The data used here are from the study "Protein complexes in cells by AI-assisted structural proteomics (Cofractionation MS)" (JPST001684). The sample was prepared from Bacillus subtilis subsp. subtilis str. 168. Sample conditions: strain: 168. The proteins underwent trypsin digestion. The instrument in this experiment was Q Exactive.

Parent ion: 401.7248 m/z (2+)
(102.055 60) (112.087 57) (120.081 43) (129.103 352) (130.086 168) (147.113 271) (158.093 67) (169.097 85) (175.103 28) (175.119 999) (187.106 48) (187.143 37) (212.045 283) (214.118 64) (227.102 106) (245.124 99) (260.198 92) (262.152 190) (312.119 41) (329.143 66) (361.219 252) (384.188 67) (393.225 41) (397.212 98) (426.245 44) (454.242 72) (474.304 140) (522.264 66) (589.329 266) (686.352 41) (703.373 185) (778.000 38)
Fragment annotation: 175.119: y1 +R; 262.152: y2 +S; 361.219: y3 +V; 474.304: y4 +L; 589.329: y5 +D; 703.373: y6 +N; 214.118: b2 +VN; 329.143: b3 +D; 158.093: y1-NH3; 245.124: y2-NH3; 686.352: y6-NH3; 312.119: b3-NH3; 169.097: int. VS-H2O; 187.106: int. VS; 112.087: imm. R-NH3
Plausible peptides:
#1 VNDLVSR (confident)
PTMs: none
Chemical formula: C33H59N11O12
Calculated mass: 801.4345 Da
Precursor mass error: +0.7 ppm
Explained intensity: 58%
Bond coverage: 6 of 6
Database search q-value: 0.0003
From protein: Signal recognition particle receptor FtsY (ftsY, P51835)
Location: 37-43
Taxon: Bacillus subtilis
Order taken from the database: none